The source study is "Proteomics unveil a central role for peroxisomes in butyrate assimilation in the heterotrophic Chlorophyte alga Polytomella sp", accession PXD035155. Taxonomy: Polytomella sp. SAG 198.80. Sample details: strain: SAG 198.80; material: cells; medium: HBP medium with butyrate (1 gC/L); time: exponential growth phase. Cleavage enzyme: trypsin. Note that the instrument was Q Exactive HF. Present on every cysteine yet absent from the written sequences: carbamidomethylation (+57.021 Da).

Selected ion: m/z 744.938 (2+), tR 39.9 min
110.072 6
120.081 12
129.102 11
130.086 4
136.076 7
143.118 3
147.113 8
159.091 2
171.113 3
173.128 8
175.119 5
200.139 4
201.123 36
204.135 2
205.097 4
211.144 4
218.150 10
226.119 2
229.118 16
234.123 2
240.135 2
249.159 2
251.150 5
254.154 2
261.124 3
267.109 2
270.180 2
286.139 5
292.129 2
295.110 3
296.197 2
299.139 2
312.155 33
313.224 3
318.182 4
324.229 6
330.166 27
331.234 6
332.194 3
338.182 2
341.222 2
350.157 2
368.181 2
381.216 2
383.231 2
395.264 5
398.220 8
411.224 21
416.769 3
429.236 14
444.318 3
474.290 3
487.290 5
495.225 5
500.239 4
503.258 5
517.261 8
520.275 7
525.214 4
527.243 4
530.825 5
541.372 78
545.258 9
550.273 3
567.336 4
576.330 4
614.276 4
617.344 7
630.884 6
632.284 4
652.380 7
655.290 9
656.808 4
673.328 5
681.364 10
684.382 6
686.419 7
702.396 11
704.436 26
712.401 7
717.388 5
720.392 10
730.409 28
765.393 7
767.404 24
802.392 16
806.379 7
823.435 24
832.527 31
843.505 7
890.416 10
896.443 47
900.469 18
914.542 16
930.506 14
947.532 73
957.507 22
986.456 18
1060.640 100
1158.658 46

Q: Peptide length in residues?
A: 13 residues long.

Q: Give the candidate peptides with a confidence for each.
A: DITVLDKYPLLAK (99%)

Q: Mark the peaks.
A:
129.102,y1-H2O
130.086,y1-NH3
136.076,imm(Y)
147.113,y1
200.139,y2-H2O
201.123,a2
211.144,internal PL
218.150,y2
229.118,b2
261.124,internal YP
312.155,b3-H2O
313.224,y3-H2O
324.229,internal PLL
330.166,b3
331.234,y3
395.264,internal PLLA
411.224,b4-H2O
416.769,y7++
429.236,b4
444.318,y4
487.290,internal YPLL
520.275,internal LDKY
530.825,y9++
541.372,y5
630.884,y11++
704.436,y6
832.527,y7
1060.640,y9

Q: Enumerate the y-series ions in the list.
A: y1, y2, y3, y4, y5, y6, y7, y9 and y11.

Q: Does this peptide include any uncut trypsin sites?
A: Missed cleavages: 1; C-terminal to K7.

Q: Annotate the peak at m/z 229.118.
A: What appears at m/z 229.118 is b2, namely the first 2 residues (DI), charge 1+.

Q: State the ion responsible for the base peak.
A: m/z 1060.640 is identified as y9, representing the last 9 residues (LDKYPLLAK), charge 1+.